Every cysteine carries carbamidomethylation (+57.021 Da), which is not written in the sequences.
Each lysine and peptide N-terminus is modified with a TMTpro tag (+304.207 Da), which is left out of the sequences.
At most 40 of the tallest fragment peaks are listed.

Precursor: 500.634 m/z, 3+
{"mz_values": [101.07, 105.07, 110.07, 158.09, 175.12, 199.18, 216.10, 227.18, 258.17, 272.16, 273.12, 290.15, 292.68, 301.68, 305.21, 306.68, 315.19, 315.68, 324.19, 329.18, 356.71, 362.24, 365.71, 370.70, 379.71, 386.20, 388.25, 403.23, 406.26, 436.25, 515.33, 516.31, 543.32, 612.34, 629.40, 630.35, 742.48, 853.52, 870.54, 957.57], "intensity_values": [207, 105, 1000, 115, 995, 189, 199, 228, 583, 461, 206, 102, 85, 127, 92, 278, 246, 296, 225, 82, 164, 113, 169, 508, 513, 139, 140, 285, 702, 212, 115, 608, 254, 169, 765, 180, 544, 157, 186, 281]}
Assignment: THSQLLIIDR [almost certain]
PTMs: only the fixed ones | Backbone bonds with an ion: 9 of 9 | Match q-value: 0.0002 | Taxon: Homo sapiens | Observed mass: 1498.880 Da
Ion assignments: 175.12 -> y(1), 290.15 -> y(2), 403.23 -> y(3), 516.31 -> y(4), 629.40 -> y(5), 742.48 -> y(6), 870.54 -> y(7), 957.57 -> y(8), 406.26 -> b(1), 543.32 -> b(2), 272.16 -> b(2)(2+), 630.35 -> b(3), 315.68 -> b(3)(2+), 379.71 -> b(4)(2+), 436.25 -> b(5)(2+), 158.09 -> y(1)-NH3, 273.12 -> y(2)-NH3, 386.20 -> y(3)-NH3, 853.52 -> y(7)-NH3, 612.34 -> b(3)-H2O, 306.68 -> b(3)-H2O(2+), 370.70 -> b(4)-H2O(2+), 515.33 -> a(2), 199.18 -> int LL-CO, 216.10 -> int SQ, 227.18 -> int LL, 329.18 -> int SQL, 101.07 -> imm. Q, 110.07 -> imm. H, 305.21 -> tag ion

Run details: Sample details: organism: Homo sapiens; influenza A virus; strain: A549; material: cells; fraction: F13. Proteins were proteolysed with trypsin. MS/MS fragmentation: HCD.